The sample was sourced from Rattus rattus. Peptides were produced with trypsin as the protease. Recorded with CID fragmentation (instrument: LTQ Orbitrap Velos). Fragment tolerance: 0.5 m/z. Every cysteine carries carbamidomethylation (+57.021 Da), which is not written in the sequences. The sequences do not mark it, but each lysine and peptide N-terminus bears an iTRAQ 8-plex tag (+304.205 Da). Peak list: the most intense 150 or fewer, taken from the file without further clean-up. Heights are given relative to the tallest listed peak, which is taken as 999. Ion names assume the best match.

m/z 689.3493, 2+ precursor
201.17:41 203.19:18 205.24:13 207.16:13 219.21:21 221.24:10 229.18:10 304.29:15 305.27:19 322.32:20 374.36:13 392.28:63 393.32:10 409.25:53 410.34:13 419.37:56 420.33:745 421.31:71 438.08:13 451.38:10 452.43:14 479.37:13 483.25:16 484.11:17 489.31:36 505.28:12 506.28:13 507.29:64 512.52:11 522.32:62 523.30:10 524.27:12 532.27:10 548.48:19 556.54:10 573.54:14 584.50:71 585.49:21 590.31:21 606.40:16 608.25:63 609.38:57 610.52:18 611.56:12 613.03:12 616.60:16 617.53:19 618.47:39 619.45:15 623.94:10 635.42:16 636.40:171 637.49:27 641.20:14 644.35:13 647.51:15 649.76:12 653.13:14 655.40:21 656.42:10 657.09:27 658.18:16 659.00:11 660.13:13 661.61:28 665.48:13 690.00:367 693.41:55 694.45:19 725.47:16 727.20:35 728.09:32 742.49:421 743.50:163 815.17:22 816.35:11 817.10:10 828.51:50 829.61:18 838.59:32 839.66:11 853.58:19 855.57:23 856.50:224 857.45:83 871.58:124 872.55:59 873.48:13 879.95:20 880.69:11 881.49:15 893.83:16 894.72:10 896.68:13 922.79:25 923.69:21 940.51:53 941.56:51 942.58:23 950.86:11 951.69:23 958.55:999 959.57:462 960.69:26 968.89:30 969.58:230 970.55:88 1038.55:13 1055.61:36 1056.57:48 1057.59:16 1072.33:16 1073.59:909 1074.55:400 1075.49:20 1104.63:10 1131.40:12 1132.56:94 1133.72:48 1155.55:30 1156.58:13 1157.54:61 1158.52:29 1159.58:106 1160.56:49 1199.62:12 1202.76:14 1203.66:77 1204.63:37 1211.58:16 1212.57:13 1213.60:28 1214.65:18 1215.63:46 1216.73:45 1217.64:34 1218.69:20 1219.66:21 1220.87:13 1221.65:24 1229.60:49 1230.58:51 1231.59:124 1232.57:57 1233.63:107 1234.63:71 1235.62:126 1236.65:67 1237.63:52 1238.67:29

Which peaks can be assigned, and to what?
y3 +YAR at 409.25 | y4 +I at 522.32 | y6 +GY at 742.49 | y7 +E at 871.58 | y8 +S at 958.55 | b1 +D at 420.33 | b2 +S at 507.29 | b3 +E at 636.40 | b4 +G at 693.41 | b5 +Y at 856.50 | b6 +I at 969.58 | b7 +Y at 1132.56 | b8 +A at 1203.66 | y8-18 at 940.51 | b2-18 at 489.31 | b3-18 at 618.47 | a5 at 828.51 | y3 isotope at 410.34 | b1 isotope at 421.31 | y4 isotope at 523.30 | b3-18 isotope at 619.45 | b3 isotope at 637.49 | b4 isotope at 694.45 | y6 isotope at 743.50 | b5 isotope at 857.45 | y7 isotope at 872.55 | y8 isotope at 959.57 | b6 isotope at 970.55 | b7 isotope at 1133.72 | b8 isotope at 1204.63

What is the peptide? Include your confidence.
DSEGYIYAR (prob. 0.99)

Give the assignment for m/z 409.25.
At m/z 409.25 the ion is y3, which denotes the last 3 residues (YAR), charge 1+.

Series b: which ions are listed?
b1, b2, b3, b4, b5, b6, b7 and b8.

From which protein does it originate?
Aminoacylase-1A (Acy1a, Q6AYS7, Rattus norvegicus), residues 101 to 109 (not unique: other genes encoding it, 2).

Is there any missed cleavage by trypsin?
There are none.